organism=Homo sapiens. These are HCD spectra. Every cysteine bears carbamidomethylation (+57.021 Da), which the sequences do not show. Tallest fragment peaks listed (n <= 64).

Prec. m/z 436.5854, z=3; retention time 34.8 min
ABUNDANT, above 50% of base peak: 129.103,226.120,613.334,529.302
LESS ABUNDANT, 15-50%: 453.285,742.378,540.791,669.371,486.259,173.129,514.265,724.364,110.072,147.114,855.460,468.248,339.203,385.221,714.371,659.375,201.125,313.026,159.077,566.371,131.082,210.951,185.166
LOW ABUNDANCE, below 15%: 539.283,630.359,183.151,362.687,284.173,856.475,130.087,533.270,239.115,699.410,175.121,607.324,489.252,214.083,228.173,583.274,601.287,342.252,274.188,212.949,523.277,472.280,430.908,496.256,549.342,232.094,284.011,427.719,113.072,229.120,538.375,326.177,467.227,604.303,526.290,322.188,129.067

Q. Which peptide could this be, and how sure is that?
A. KVPQIEVETHK (99%)

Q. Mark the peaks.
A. 110.072 = imm(H), 129.103 = y1-H2O, 130.087 = y1-NH3, 147.114 = y1, 228.173 = b2, 284.173 = y2, 339.203 = b6-H2O^2, 362.687 = y6-H2O^2, 385.221 = y3, 430.908 = precursor-NH3^3, 453.285 = b4, 467.227 = VETH internal, 468.248 = PQIE internal, 496.256 = y4-H2O, 514.265 = y4, 538.375 = a5, 540.791 = y9^2, 549.342 = b5-NH3, 566.371 = b5, 613.334 = y5, 724.364 = y6-H2O, 742.378 = y6, 855.460 = y7